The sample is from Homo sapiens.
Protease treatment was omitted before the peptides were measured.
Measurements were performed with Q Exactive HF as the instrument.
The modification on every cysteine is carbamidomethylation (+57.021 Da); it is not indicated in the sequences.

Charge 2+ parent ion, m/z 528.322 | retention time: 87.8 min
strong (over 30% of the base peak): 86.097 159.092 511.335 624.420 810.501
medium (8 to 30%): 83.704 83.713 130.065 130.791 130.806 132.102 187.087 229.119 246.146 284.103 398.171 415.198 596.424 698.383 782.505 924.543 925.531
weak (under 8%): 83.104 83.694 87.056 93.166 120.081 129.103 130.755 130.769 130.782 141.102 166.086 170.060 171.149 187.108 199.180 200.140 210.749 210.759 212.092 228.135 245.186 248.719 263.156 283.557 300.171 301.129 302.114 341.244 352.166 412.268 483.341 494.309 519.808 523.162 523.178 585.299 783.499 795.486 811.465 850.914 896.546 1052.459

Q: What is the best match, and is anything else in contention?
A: {"RLAAVLWNL": "99%"}

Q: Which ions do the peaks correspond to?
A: 132.102 = y1 | 246.146 = y2 | 412.268 = b4 | 511.335 = b5 | 624.420 = b6 | 810.501 = b7 | 924.543 = b8 | 228.135 = y2-H2O | 229.119 = y2-NH3 | 415.198 = y3-NH3 | 698.383 = y6-NH3 | 494.309 = b5-NH3 | 483.341 = a5 | 596.424 = a6 | 782.505 = a7 | 896.546 = a8 | 519.808 = parent-NH3 2+ | 300.171 = int LW | 301.129 = int WN | 86.097 = L/I immonium | 87.056 = N immonium | 159.092 = W immonium